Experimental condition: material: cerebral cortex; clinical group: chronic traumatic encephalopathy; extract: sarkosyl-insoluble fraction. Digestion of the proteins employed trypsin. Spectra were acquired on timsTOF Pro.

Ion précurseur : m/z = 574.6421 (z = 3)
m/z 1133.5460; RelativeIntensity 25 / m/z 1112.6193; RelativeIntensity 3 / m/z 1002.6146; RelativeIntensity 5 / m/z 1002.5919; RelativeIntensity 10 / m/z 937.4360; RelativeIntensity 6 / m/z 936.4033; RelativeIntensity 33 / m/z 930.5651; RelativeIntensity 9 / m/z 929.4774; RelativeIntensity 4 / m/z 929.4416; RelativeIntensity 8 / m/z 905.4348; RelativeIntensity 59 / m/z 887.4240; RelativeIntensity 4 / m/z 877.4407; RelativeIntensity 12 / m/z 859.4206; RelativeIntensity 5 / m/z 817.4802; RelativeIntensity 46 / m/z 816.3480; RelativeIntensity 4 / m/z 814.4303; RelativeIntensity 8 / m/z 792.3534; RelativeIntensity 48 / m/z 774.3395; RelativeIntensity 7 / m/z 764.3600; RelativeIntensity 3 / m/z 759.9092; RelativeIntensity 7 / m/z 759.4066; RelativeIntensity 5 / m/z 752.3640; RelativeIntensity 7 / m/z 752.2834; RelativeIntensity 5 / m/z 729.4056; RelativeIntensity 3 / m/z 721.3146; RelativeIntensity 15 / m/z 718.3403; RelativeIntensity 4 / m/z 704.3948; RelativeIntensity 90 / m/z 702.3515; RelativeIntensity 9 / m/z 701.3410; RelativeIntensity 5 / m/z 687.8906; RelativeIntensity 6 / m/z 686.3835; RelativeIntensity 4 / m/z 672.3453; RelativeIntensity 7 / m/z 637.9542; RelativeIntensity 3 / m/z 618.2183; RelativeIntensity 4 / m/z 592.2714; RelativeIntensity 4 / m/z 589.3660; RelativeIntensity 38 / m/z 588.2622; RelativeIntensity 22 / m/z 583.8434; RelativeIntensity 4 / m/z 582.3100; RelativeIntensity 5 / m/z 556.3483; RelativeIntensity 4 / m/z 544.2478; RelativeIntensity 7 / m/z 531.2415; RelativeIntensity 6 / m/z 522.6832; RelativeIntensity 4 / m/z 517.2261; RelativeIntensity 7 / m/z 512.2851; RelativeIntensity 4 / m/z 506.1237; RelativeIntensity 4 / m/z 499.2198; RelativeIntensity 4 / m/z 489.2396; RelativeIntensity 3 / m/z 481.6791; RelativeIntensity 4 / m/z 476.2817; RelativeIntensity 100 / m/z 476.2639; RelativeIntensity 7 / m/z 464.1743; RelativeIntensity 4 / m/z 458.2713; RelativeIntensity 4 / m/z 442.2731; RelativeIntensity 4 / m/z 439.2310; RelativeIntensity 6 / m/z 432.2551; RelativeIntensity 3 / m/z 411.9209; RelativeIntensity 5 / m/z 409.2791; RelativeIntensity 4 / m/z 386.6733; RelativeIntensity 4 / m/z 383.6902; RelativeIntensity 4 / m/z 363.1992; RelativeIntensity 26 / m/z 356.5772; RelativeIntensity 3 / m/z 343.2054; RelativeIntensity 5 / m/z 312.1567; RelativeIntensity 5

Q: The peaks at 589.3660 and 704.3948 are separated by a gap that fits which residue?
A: The difference is 115.0288, which corresponds to aspartate (D), residue mass 115.0269.

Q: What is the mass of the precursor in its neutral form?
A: Neutral mass = 3 × (m/z − 1.00728) = 1720.904 Da.

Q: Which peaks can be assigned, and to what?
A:
- y3, 363.1992
- y4-H2O, 458.2713
- b5, 464.1743
- y4, 476.2817
- y5, 589.3660
- b6, 592.2714
- y6-H2O, 686.3835
- y6, 704.3948
- b7, 721.3146
- y14++, 759.4066
- y14++ M+1, 759.9092
- a8, 764.3600
- b8-H2O, 774.3395
- b8, 792.3534
- y7, 817.4802
- a9, 877.4407
- b9-H2O, 887.4240
- b9, 905.4348
- y8, 930.5651
- y10-H2O, 1112.6193
- b11, 1133.5460

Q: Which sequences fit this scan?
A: GFGSDKEAILDIITSR, probability 0.99

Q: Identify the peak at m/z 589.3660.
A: For m/z 589.3660, the assignment is y5: the last 5 residues (IITSR), charge 1+.

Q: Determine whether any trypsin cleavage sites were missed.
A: Cleavage did not occur after K6; the total is 1.

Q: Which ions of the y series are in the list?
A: y3, y4, y5, y6, y7, y8 and y14.

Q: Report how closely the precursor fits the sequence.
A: The m/z calculates to 574.6405, so the error is +2.8 ppm.